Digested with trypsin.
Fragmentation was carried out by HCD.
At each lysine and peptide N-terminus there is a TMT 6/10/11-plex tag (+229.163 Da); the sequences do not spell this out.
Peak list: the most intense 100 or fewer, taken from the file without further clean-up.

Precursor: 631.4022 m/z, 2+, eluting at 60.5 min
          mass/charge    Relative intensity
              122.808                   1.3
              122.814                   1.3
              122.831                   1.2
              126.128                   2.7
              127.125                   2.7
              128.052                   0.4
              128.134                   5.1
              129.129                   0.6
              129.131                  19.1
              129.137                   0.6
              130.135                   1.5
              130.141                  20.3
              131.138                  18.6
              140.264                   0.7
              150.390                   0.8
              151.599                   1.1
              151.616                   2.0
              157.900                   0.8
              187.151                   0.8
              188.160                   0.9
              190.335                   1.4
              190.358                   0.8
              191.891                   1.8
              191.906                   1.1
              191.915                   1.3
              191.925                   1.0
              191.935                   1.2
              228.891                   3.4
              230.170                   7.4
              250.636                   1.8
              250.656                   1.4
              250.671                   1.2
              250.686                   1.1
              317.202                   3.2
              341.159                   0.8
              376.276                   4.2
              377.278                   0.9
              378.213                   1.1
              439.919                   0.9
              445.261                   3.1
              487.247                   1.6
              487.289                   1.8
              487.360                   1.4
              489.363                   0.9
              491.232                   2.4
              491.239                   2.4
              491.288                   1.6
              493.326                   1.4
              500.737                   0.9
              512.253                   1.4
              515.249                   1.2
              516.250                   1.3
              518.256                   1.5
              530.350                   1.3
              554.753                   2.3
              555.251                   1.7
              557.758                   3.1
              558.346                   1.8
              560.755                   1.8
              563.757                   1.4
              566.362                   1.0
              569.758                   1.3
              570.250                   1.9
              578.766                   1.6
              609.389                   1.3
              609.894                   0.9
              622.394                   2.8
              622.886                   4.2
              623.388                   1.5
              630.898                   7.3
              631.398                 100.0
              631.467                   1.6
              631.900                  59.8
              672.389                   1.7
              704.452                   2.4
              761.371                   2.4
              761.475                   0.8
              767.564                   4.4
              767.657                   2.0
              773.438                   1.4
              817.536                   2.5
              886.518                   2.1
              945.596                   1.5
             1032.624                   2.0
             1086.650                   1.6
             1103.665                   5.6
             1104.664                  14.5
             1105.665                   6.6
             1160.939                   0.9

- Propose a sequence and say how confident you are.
  SQINTLK
P(correct): 99%

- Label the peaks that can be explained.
    126.128 tag reporter
  127.125 tag reporter
  128.134 tag reporter
  129.129 tag reporter
  129.131 tag reporter
  129.137 tag reporter
  130.135 tag reporter
  130.141 tag reporter
  131.138 tag reporter
  230.170 cleaved tag
  317.202 b1
  376.276 y1
  377.278 y1 isotope
  445.261 b2
  489.363 y2
  530.350 a3
  558.346 b3
  622.394 p-H2O++
  622.886 p-NH3++
  623.388 p-NH3++ isotope
  631.398 p++
  631.900 p++ isotope
  672.389 b4
  704.452 y4
  773.438 b5
  817.536 y5
  886.518 b6
  945.596 y6

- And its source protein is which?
  Amino acid ABC transporter substrate-binding protein (CYJ91_02950, A0AAP8J2U9), residues 135 to 141 (other genes whose proteins hold it: 3).

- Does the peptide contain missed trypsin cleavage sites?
  None were missed.

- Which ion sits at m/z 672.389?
  The ion at m/z 672.389 is b4, corresponding to the first 4 residues (SQIN), charge 1+.